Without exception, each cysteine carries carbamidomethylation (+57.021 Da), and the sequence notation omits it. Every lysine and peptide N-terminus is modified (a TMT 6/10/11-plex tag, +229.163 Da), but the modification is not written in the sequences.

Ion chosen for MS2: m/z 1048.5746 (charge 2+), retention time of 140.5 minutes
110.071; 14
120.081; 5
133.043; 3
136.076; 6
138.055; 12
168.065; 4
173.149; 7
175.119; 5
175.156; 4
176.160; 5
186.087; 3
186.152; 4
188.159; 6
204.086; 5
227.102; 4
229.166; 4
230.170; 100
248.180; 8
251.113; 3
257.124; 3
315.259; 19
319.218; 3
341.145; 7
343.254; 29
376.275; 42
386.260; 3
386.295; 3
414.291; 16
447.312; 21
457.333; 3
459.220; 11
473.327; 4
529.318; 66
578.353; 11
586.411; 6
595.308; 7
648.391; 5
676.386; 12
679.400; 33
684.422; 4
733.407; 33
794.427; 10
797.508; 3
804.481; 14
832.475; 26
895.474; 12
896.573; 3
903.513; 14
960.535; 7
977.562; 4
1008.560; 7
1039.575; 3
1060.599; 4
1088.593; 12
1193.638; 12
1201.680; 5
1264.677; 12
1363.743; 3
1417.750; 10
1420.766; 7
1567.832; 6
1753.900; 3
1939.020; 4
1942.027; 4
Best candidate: LADFGVAGQLTDTMAK
Reliability: very high, 99%
Share of listed intensity explained: 78%
Peaks accounted for:
Imm-F: 120.081
int GQ: 186.087
tag ion: 230.170
int AGQ: 257.124
a(1): 315.259
b(1): 343.254
y(1): 376.275
a(2): 386.295
b(2): 414.291
y(2): 447.312
b(3): 529.318
y(3): 578.353
a(4): 648.391
b(4): 676.386
y(4): 679.400
b(5): 733.407
y(5): 794.427
a(6): 804.481
b(6): 832.475
y(6): 895.474
b(7): 903.513
b(8): 960.535
y(7): 1008.560
parent-H2O 2+: 1039.575
a(9): 1060.599
b(9): 1088.593
y(9): 1193.638
b(10): 1201.680
y(10): 1264.677
y(11): 1363.743
b(12): 1417.750
y(12): 1420.766
y(13): 1567.832
y(15): 1753.900

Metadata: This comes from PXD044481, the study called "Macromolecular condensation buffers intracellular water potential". The sample was taken from Mus musculus. The sample: material: primary lung fibroblasts; tmt channels: control, hypoosmotic, hyperosmotic, low temperature, high temperature (duplicates) mixed in one run. Proteins were subjected to digestion with trypsin. Setup: Q Exactive, HCD.